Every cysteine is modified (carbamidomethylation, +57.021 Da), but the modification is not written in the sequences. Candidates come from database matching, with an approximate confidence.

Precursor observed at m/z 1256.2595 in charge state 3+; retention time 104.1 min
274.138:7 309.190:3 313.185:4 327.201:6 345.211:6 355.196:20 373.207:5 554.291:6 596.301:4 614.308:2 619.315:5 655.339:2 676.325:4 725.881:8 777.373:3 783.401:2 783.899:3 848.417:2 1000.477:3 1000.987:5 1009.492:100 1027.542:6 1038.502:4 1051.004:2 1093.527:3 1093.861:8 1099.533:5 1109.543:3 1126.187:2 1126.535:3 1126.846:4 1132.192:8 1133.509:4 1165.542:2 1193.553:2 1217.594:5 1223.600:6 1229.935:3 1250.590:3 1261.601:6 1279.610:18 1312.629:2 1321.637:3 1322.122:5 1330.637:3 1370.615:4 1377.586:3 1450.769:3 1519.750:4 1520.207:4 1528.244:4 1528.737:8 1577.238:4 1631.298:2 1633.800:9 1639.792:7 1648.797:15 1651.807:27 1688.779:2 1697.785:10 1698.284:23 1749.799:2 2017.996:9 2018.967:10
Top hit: ATTVPGSPSKTPEEVST(+79.97)PPEEDRLYLQTPTSSER - 85%; none of these - 15%
Molecular formula: C157H253N42O63P
Calculated monoisotopic mass: 3765.7622 Da
Bonds covered: 11 of 33
Neutral mass: 3765.757 Da
Order not shown by the fragments: A1-T3, P5-S7, S9-T11, P12-T17, P18-E21, R23-Q27, P29-S31, S32-R34
Peak labels: b3 274.138; internal KTP-H2O 309.190; internal PSK 313.185; internal KTP 327.201; a4 345.211; b4-H2O 355.196; b4 373.207; b12-NH3 2+ 554.291; b7-H2O 596.301; b7 614.308; y6 676.325; y12 2+ 725.881; y7 777.373; y13 2+ 783.401; y13 2+ M+1 783.899; y17-H2O 2+ 1000.477; y17-NH3 2+ 1000.987; y17 2+ 1009.492; b11 1027.542; y18-H3PO4 2+ 1051.004; precursor-H3PO4 3+ 1223.600; precursor-NH3 3+ 1250.590; y23-H3PO4 2+ 1321.637; y23 2+ 1370.615; y12 1450.769; y26-NH3 2+ 1520.207; y27-H3PO4 2+ 1528.244; y26 2+ 1528.737; y27 2+ 1577.238; b31-H3PO4 2+ 1639.792; y30-H3PO4 2+ 1648.797; b17-H3PO4 1651.807; b31 2+ 1688.779; y30 2+ 1697.785; y30 2+ M+1 1698.284; b17 1749.799; y17 2017.996

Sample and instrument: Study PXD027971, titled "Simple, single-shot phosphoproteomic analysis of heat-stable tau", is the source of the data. The study's record names Macaca mulatta and Rattus norvegicus. The protease here was trypsin. Instrument of acquisition: Q Exactive.